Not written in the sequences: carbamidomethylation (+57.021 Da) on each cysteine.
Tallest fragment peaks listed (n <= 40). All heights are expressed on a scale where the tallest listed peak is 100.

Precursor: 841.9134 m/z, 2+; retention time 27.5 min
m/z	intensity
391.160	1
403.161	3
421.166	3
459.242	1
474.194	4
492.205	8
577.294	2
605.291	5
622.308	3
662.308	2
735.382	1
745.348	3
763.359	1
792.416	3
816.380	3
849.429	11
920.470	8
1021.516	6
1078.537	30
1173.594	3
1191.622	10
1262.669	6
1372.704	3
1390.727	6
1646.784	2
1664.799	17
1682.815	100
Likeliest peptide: EYQALGTAGGLYHFR
Confidence: confident, 99%
Calculated monoisotopic mass: 1681.8213 Da
Precursor error: -5.3 ppm
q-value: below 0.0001
From protein: Mannose-1-phosphate guanyltransferase (PDIGIT_LOCUS3410, A0A9W4U8L5)
Protein positions: 173-187
Precursor neutral mass: 1681.812 Da
Assignments: {"403.161": "b3-H2O", "421.166": "b3", "459.242": "y3", "474.194": "b4-H2O", "492.205": "b4", "577.294": "a5", "605.291": "b5", "622.308": "y4", "662.308": "b6", "735.382": "y5", "745.348": "b7-H2O", "763.359": "b7", "792.416": "y6", "816.380": "b8-H2O", "849.429": "y7", "920.470": "y8", "1021.516": "y9", "1078.537": "y10", "1173.594": "y11-H2O", "1191.622": "y11", "1262.669": "y12", "1372.704": "y13-H2O", "1390.727": "y13", "1682.815": "precursor"}

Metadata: Organism of origin: Periconia digitata. The sample: strain: Y3 (CNCM I-4278); material: mycelium. For digestion, trypsin was used. The spectra were recorded on timsTOF Pro.